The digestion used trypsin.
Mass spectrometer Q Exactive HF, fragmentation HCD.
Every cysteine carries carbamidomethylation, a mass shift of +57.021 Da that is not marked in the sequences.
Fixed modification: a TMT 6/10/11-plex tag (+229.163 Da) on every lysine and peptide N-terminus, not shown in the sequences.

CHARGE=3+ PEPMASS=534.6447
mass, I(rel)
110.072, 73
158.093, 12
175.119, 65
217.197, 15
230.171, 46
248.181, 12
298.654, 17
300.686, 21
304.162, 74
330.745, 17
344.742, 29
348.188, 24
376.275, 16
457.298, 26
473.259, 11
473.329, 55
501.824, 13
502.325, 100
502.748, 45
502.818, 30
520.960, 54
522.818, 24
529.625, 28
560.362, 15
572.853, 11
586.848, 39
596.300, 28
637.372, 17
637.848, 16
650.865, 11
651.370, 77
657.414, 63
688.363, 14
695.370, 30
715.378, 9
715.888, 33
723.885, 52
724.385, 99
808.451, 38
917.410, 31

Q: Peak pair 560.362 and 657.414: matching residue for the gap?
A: Spacing 97.052 -> proline (P), residue mass 97.053.

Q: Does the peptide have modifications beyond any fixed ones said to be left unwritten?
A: No, nothing to report.

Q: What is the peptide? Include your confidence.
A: DNHVIHPSPK
Match confidence: 99%
Lower-ranked matches: none in contention

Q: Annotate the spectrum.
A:
* 110.072 = immonium H
* 230.171 = intact tag
* 298.654 = b3++
* 348.188 = b4++
* 376.275 = y1
* 473.259 = b6++
* 473.329 = y2
* 560.362 = y3
* 596.300 = b3
* 657.414 = y4
* 695.370 = b4
* 808.451 = b5

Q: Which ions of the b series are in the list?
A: b3, b4, b5 and b6.

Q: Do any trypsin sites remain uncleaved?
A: Missed sites: 0.